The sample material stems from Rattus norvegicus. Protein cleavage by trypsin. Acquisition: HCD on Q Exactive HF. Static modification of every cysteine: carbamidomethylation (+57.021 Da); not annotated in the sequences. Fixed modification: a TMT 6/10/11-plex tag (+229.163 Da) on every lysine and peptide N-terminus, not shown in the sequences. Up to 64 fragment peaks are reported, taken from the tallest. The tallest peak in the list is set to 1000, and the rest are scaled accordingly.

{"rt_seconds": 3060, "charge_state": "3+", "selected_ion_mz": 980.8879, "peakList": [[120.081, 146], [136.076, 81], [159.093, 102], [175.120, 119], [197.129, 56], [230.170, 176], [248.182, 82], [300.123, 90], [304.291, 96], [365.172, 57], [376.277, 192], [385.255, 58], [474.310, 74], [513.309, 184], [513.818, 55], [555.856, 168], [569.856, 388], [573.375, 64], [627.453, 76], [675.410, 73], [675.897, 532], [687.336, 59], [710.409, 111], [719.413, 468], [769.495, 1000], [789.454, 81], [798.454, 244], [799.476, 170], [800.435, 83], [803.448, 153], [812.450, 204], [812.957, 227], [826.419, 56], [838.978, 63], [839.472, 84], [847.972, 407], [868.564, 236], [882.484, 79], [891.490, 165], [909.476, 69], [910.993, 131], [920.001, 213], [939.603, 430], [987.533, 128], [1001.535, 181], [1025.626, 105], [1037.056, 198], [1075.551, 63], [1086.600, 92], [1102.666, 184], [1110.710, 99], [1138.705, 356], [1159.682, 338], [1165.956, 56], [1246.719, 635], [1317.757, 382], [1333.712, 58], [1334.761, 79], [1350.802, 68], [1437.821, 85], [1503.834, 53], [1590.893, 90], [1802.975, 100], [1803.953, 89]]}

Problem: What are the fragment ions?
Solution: 769.50 y7; 1246.72 y12; 675.90 b8^2; 719.41 b9^2; 939.60 y9; 847.97 b11^2; 569.86 b6^2; 1317.76 y13; 1138.71 b6; 1159.68 y11; 868.56 y8; 812.96 b10^2 M+1; 920.00 b13^2; 812.45 b10^2; 1037.06 b15^2; 513.31 b5^2; 1102.67 y10; 1001.54 b14^2; 230.17 whole tag; 891.49 b12^2; 803.45 b10-18^2; 120.08 imm F; 910.99 b13-18^2; 175.12 y1; 710.41 b9-18^2; 1025.63 b5; 159.09 imm W; 1110.71 a6; 300.12 int. PDS; 1437.82 b9; 136.08 imm Y; 882.48 b12-18^2; 474.31 y4; 1350.80 b8; 573.38 y5; 385.26 y7^2; 197.13 int. VP; 1503.83 y14

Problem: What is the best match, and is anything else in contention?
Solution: KFFGSLPDSWASGYAVPVVTVVR
Conf.: almost certain
Competing matches: none

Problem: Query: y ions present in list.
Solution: y1, y4, y5, y7, y8, y9, y10, y11, y12, y13 and y14.

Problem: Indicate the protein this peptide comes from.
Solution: Protein HTATIP2 (Htatip2, B0BNF8), residues 186 to 208.